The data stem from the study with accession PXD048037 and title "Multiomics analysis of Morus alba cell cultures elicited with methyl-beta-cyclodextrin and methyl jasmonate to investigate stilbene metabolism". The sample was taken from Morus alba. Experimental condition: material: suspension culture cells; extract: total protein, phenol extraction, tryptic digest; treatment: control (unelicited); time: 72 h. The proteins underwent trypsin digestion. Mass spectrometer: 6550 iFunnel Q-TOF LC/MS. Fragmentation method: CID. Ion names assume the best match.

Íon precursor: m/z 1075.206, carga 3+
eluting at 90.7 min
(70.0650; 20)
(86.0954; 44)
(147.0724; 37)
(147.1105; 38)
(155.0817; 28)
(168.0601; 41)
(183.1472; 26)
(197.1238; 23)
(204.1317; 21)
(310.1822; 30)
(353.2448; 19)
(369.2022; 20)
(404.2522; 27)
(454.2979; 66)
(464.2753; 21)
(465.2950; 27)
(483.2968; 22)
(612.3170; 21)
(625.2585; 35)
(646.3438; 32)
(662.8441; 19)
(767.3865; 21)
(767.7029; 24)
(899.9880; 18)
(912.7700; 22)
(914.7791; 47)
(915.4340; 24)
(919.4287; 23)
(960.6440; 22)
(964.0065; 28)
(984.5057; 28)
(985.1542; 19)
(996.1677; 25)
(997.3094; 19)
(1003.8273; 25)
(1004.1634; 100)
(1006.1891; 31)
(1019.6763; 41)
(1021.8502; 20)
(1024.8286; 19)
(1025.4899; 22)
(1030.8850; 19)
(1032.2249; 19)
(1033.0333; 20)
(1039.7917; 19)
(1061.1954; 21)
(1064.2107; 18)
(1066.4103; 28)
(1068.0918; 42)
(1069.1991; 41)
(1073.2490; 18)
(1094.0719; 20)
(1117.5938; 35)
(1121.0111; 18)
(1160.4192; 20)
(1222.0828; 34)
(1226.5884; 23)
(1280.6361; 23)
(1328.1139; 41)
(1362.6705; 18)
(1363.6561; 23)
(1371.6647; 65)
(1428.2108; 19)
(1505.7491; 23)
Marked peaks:
P immonium	70.0650
L/I immonium	86.0954
y1	147.1105
b2-H2O	197.1238
y2	204.1317
b4	369.2022
y4	404.2522
b5-H2O	464.2753
y6	646.3438
parent-H2O^3	1069.1991
b20^2	1121.0111
y21^2	1222.0828
b23-H2O^2	1280.6361
y24-H2O^2	1362.6705
y24^2	1371.6647
y25^2	1428.2108
Sequence: LTGPIPDSFGEFRGEDFYLVLSHNQLSGK
Confidence: 90%
Next best: none
Mods: none
Molecular formula: C147H219N37O45
Monoisotopic mass: 3222.5986 Da
Backbone bonds with an ion: 8 of 28
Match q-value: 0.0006
Measured neutral mass: 3222.596 Da
Residues the ladder does not order: L1-P4, P6-S8, F9-V20, L21-H23, N24-Q25, L26-S27